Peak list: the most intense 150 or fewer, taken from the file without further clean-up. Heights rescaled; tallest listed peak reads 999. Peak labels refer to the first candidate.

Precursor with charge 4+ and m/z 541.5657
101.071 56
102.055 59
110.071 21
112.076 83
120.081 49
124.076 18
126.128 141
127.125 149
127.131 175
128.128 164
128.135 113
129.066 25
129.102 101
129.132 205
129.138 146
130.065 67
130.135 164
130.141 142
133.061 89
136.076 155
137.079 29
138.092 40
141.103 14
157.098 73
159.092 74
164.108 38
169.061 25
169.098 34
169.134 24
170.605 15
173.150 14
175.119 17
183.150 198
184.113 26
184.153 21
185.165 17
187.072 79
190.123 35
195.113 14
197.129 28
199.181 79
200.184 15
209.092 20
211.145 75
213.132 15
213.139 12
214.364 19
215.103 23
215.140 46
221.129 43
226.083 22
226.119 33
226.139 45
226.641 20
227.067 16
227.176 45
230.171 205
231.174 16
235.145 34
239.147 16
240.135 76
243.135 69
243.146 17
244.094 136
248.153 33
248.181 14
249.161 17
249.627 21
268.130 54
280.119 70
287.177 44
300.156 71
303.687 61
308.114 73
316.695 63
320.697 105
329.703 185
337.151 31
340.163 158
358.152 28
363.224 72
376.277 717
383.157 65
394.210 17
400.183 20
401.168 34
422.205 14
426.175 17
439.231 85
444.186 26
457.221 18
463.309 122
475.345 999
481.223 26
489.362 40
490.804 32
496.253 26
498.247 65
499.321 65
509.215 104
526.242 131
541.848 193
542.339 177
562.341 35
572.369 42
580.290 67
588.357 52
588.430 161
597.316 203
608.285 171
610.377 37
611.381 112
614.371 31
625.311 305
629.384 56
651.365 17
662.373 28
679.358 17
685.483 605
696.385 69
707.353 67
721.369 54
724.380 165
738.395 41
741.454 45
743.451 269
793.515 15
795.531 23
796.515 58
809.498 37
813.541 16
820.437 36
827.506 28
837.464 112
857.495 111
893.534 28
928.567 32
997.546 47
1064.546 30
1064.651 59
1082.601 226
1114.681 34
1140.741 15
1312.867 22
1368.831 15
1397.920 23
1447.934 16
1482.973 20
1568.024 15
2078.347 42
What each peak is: y1 +K[+229.1629] 376.277, y2 +V 475.345, y3 +I 588.430, y4 +P 685.483, y5 +Q 813.541, y6 +D 928.567, b2 +VP 197.129, b5 +AGN 439.231, b6 +W 625.311, b7 +V 724.380, b8 +L 837.464, y5-NH3 796.515, b5-NH3 422.205, b6-NH3 608.285, b7-NH3 707.353, b8-NH3 820.437, a2 169.134, a6 597.316, a7 696.385, internal PAG 226.119, internal IEG 300.156, internal PAGN 340.163, internal GNW 358.152, internal GVDQ 400.183, internal EGVD 401.168, internal GNWV 457.221, internal PAGNW 526.242, Q immonium 101.071, E immonium 102.055, W immonium 159.092, whole tag 230.171, reporter 126.128, reporter 127.125, reporter 127.131, reporter 128.128, reporter 128.135, reporter 129.132, reporter 129.138, reporter 130.135, reporter 130.141, whole tag isotope 231.174
Candidate: VPAGNWVLIEGVDQPIVK[+229.1629]
Posterior probability: 99%
Calculated monoisotopic mass: 2162.2302 Da
Mass error: +1.6 ppm
Share of listed intensity explained: 52%
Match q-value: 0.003
Taxon: Homo sapiens
Residues the ladder does not order: V1-P2, A3-N5, I9-V12

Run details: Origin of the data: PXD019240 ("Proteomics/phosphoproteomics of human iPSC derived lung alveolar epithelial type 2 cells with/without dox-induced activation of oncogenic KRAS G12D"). Sampled organism(s): Homo sapiens. Experimental condition: strain: iPSC line with NKX2-1 GFP and SFTPC tdTomato reporters; material: iPSC-derived alveolar epithelial type 2 cells; genotype: doxycycline-inducible KRAS G12D in AAVS1; extract: whole proteome; tmt mix: doxycycline vs vehicle. The protease used was trypsin. Instrument for these spectra: Q Exactive HF-X. The software merged each recognised isotope cluster into one peak at charge 1.